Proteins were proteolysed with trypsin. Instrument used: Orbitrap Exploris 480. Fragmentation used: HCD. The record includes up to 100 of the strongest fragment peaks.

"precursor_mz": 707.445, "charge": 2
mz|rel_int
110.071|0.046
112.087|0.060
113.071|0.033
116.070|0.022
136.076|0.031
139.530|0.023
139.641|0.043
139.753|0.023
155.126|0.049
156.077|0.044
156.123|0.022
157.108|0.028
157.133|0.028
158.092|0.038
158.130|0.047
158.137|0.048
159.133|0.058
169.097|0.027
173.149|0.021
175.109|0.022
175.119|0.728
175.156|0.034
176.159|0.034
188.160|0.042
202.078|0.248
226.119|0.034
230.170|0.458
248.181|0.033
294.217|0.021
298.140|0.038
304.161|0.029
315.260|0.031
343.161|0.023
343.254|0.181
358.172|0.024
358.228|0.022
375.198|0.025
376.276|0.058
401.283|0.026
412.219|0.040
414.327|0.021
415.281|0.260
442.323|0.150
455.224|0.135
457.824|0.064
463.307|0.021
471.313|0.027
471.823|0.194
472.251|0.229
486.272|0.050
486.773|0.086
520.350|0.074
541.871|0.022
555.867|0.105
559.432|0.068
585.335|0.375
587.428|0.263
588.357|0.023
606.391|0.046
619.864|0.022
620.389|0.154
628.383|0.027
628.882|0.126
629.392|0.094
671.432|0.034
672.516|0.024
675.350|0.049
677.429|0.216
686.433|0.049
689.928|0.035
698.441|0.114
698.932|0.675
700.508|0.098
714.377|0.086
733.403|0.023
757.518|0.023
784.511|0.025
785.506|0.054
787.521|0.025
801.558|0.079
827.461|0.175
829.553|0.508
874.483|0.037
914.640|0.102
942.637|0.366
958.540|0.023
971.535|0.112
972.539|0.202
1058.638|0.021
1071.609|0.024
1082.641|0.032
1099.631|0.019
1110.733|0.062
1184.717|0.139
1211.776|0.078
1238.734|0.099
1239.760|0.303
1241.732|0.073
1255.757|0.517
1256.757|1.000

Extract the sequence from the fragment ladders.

The neutral mass calculated from the precursor m/z 707.445 and charge 2+ is 1412.875 Da.

y series, reading in from the C-terminus, initial value water plus a proton (19.018):
y1 175.119: +156.101 = R
y2 304.161: +129.042 = E
y3 375.198: +71.037 = A
y4 472.251: +97.053 = P
y5 585.335: +113.084 = L/I
y6 714.377: +129.042 = E
y7 827.461: +113.084 = L/I
Whole peptide (MH+) minus the last y ion: 586.42 = K(+229.16) with the terminal +229.16

b series read N-terminus first; origin at a proton (1.007):
b1 587.428: +586.421 = K(+229.16) with the terminal +229.16
b2 700.508: +113.080 = L/I
b3 829.553: +129.045 = E
b4 942.637: +113.084 = L/I
b6 1110.733: +168.096 = maybe A + P; order not shown
b7 1239.760: +129.027 = E
The last b ion falls 156.11 short of MH+ minus water, which corresponds to R

The matching sequence is (tmt)-K(tmt)IEIPAER, which has a calculated mass of 1412.876 Da. Note that the steps do not separate L from I.

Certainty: 0.99
Peaks accounted for: 175.119 y1, 304.161 y2, 375.198 y3, 472.251 y4, 585.335 y5, 714.377 y6, 827.461 y7, 587.428 b1, 700.508 b2, 829.553 b3, 942.637 b4, 471.823 b4(2+), 520.350 b5(2+), 1110.733 b6, 555.867 b6(2+), 1239.760 b7, 620.389 b7(2+), 157.108 y1-18, 158.092 y1-17, 358.172 y3-17, 455.224 y4-17, 463.307 b4-17(2+), 559.432 a1, 672.516 a2, 801.558 a3, 914.640 a4, 1211.776 a7, 698.441 parent-18(2+), 698.932 parent-17(2+), 169.097 PA internal, 298.140 PAE internal, 112.087 R-17 immonium, 230.170 whole tag